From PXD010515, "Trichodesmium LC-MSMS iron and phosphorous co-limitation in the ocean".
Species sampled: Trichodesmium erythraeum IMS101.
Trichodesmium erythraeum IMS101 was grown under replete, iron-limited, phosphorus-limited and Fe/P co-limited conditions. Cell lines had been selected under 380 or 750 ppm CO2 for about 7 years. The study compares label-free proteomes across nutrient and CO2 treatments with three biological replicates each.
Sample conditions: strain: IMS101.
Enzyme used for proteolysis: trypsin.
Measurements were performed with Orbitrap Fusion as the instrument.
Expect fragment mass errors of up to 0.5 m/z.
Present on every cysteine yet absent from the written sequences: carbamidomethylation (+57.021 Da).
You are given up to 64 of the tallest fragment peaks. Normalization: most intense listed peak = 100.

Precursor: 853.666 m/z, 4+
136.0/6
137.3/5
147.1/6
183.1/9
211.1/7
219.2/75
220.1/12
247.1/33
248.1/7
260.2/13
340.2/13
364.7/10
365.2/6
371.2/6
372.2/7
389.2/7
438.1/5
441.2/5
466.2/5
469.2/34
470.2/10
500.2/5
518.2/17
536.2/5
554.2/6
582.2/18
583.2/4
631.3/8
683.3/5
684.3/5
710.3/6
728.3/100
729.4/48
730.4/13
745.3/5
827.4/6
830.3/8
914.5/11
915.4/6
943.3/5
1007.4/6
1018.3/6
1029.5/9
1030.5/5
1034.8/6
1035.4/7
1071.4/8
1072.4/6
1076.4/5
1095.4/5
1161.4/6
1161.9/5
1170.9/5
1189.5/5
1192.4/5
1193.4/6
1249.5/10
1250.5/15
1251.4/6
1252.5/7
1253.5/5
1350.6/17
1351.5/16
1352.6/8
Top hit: FVLSAGHGCM(ox)LQYALM(ox)HLTGYDSVPIEEIK (prob. 0.98)
Formula: C152H235N37O46S3
Monoisotopic mass: 3410.6349 Da
Measured neutral mass: 3410.635 Da
Annotation: y1 = 147.1; y2 = 260.2; y3 = 389.2; y5 = 631.3; y6 = 728.3; y6++ = 364.7; y7 = 827.4; y8 = 914.5; y9 = 1029.5; b2 = 247.1; b10 = 1076.4; b11 = 1189.5; y3-H2O = 371.2; y3-NH3 = 372.2; y6-H2O = 710.3; a2 = 219.2; y4 or b5 = 518.2; y11 or b22++ = 1249.5; y12 or y23++ = 1350.6; imm(Y) = 136.0; y6 isotope = 729.4; y8 isotope = 915.4; y9 isotope = 1030.5